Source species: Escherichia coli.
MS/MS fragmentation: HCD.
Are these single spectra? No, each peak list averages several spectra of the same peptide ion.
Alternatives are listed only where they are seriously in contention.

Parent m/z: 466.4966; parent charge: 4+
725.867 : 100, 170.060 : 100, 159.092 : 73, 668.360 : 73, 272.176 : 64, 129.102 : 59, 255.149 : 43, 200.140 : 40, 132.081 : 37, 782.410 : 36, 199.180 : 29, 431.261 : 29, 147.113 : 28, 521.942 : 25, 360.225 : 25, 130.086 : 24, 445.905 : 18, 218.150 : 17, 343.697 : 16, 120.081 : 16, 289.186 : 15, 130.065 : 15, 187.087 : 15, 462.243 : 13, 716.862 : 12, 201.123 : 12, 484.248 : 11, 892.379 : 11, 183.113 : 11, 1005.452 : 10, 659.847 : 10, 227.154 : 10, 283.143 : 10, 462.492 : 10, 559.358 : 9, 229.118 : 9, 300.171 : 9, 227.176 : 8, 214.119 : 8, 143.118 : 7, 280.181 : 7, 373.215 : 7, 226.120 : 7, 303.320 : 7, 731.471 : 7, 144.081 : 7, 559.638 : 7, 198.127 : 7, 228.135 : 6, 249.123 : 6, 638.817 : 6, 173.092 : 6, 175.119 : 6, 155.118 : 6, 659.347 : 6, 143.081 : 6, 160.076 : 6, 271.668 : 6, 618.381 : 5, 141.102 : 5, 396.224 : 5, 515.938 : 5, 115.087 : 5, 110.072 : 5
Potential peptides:
1. WILDGFK[Carboxymethyl]AEADKAAAAK (99%)
Modifications: carboxymethylation on K7
Elemental formula: C85H131N21O26
Calculated mass: 1861.9574 Da
Peaks accounted for: 115.087 [int(AA-CO)], 120.081 [Imm-F], 129.102 [y1-H2O], 130.086 [y1-NH3], 143.081 [int(AA)], 147.113 [y1], 159.092 [Imm-W], 199.180 [int(IL-CO)], 200.140 [y2-H2O], 201.123 [y2-NH3], 214.119 [int(AAA)], 218.150 [y2], 227.176 [int(IL)], 229.118 [int(LD)], 271.668 [y6-NH3++], 272.176 [a2], 280.181 [y6++], 289.186 [y3], 300.171 [b2], 360.225 [y4], 373.215 [y8++], 431.261 [y5], 445.905 [y13+++], 462.243 [p-NH3++++], 462.492 [p-NH3++++ M+1], 484.248 [y14+++], 521.942 [y15+++], 559.358 [y6], 559.638 [y16+++], 659.347 [y13-H2O++], 659.847 [y13-NH3++], 668.360 [y13++], 716.862 [b12++], 725.867 [y14++], 782.410 [y15++]